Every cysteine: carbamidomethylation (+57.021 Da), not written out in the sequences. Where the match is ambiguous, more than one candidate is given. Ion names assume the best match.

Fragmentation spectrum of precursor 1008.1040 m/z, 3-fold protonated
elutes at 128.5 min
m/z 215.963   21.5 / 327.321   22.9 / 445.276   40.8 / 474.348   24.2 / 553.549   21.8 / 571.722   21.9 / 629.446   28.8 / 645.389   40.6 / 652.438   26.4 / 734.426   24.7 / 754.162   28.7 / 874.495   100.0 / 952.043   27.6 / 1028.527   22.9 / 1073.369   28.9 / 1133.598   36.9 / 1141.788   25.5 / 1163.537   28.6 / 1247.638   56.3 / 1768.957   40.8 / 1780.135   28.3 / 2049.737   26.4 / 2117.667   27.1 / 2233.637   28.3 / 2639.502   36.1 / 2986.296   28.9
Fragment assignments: 445.276 = y5, 645.389 = y7, 874.495 = y9, 1133.598 = y11, 1247.638 = y12, 2049.737 = b18
Candidates, best first:
1. VDQCSGSTGCFDTCSLNCVTQSLGALGK (prob. 60%)
2. anything else (prob. 40%)
Observed mass: 3021.290 Da

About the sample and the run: Sample source (organism): Sparus aurata. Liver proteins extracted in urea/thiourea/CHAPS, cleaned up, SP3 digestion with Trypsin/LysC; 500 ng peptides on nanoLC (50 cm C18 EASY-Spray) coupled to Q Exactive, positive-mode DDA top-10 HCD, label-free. Experimental condition: material: liver; trial: net handling; time: 45 days. Protein cleavage by trypsin. Data acquired on Q Exactive.